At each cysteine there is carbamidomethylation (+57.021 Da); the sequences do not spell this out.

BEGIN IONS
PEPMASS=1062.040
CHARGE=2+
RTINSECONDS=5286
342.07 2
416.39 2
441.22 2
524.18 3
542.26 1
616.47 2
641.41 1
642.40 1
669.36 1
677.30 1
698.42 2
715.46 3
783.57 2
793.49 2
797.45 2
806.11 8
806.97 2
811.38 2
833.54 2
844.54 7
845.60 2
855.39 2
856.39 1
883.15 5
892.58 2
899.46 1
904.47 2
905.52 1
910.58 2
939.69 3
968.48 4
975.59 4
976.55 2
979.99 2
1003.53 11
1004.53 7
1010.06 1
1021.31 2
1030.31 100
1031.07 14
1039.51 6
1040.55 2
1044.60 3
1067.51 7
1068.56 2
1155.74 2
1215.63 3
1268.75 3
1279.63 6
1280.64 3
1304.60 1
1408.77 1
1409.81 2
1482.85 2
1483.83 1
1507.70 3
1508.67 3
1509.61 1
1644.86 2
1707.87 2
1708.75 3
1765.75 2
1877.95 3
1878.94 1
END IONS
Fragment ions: 616.47 y6, 715.46 y7 +V, 844.54 y8 +E, 1268.75 y12, 806.11 y15^2+ +RGE, 855.39 b7, 968.48 b8 +L, 1067.51 b9 +V, 1279.63 b11 +PD, 1507.70 b13 +EV, 1877.95 b17, 845.60 y8 isotope, 856.39 b7 isotope, 1068.56 b9 isotope, 1280.64 b11 isotope, 1508.67 b13 isotope, 1878.94 b17 isotope
Match: SYM(ox)DRGELVPDEVTVGIVK
Confidence: very strong
Modified residues: oxidation on M3
Chemical formula: C92H151N23O32S
Monoisotopic mass: 2122.0616 Da
Protein's organism: Staphylococcus aureus

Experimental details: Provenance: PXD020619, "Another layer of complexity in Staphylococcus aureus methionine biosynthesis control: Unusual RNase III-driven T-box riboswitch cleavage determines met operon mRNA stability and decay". Species: Staphylococcus aureus subsp. aureus str. Newman. Recorded for this sample: strain: Newman; material: cells; medium: chemically defined medium without methionine; treatment: methionine addition after methionine deprivation; dose: 10 mM methionine; time: 60 min after methionine addition; method: Orbitrap Elite, label-free. Proteolytic enzyme: trypsin. Fragmented by CID. The fragment scans are low resolution (about ±0.5 m/z).